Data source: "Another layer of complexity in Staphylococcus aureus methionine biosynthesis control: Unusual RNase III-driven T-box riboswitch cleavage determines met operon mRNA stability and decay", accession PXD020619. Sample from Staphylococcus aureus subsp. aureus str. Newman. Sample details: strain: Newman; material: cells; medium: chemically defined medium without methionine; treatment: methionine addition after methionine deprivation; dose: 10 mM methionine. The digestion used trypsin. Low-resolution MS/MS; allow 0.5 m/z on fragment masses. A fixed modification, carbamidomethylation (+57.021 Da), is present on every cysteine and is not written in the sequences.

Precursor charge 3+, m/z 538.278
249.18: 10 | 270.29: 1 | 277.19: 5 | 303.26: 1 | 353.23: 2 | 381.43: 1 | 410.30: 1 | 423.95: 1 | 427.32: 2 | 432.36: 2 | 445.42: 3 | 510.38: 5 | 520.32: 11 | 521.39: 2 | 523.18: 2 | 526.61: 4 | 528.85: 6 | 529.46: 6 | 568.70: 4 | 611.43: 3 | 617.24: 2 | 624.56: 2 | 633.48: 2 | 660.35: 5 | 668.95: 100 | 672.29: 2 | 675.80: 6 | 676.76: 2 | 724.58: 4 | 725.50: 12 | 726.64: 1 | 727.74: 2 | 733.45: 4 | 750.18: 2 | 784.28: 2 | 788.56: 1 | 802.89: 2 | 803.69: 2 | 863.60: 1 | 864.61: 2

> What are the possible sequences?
{"YLAEHFQLQNVDK(+8)": "high, 99%"}

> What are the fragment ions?
y5 at 611.43, y6 at 724.58, y10²⁺ at 633.48, y11²⁺ at 668.95, y12²⁺ at 725.50, b2 at 277.19, b7²⁺ at 445.42, a2 at 249.18

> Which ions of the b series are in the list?
b2 and b7.

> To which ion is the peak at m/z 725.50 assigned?
Peak m/z 725.50 -> y12²⁺: the last 12 residues (LAEHFQLQNVDK), charge 2+.